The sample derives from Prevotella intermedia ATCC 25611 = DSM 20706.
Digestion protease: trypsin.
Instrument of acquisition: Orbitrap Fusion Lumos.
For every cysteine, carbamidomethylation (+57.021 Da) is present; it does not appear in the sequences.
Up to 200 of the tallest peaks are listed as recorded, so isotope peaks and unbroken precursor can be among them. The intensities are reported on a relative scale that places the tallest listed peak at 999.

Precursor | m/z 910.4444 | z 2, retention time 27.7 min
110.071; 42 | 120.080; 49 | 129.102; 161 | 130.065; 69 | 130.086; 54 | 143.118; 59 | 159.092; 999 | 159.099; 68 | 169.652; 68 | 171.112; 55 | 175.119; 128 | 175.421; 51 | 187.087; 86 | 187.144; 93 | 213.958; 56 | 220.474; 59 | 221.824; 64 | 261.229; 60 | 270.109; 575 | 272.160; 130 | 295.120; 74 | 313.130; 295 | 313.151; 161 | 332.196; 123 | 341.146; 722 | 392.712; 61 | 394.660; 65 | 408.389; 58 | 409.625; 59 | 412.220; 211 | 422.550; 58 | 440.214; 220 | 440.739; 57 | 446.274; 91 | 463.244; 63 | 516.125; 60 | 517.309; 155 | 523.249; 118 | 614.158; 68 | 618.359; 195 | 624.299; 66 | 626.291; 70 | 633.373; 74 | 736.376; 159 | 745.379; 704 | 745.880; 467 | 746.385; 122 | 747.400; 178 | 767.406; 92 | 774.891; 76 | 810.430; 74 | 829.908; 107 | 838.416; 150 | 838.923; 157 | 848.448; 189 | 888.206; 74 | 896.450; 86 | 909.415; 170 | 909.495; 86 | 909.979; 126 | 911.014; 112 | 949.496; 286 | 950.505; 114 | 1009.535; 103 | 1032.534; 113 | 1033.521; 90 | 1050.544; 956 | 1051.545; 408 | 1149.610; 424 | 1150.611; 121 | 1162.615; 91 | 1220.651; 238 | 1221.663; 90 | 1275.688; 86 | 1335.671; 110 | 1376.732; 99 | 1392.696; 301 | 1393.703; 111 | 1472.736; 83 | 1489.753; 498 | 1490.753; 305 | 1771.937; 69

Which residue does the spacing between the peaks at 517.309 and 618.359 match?
The distance between the peaks is 101.050, which fits the residue mass of threonine (T), 101.048.

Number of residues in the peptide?
Its length is 18 residues.

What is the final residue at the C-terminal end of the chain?
Lysine (K)

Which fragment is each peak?
129.102 y(1)-H2O, 130.086 y(1)-NH3, 159.092 immonium W, 270.109 int PGD, 313.130 b(3)-H2O, 341.146 int PGDA, 440.214 int PGDAV, 446.274 y(4), 517.309 y(5), 618.359 y(6), 736.376 y(15)-H2O(2+), 745.379 y(15)(2+), 745.880 y(15)(2+)+i, 746.385 y(15)(2+)+2i, 747.400 y(7), 829.908 y(16)-NH3(2+), 838.416 y(16)(2+), 838.923 y(16)(2+)+i, 848.448 y(8), 949.496 y(9), 950.505 y(9)+i, 1032.534 y(10)-H2O, 1033.521 y(10)-NH3, 1050.544 y(10), 1051.545 y(10)+i, 1149.610 y(11), 1150.611 y(11)+i, 1220.651 y(12), 1221.663 y(12)+i, 1335.671 y(13), 1392.696 y(14), 1393.703 y(14)+i, 1472.736 y(15)-NH3, 1489.753 y(15), 1490.753 y(15)+i

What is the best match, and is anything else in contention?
{"GSWPGDAVTTTETANGKK": "99%"}
Probably mixed in: GITINSSHIEYETAKR, charge 2, m/z 909.97; its peaks: 171.112 b(2), 175.119 y(1), 272.160 b(3), 767.406 y(6), 896.450 y(7), 1009.535 y(8)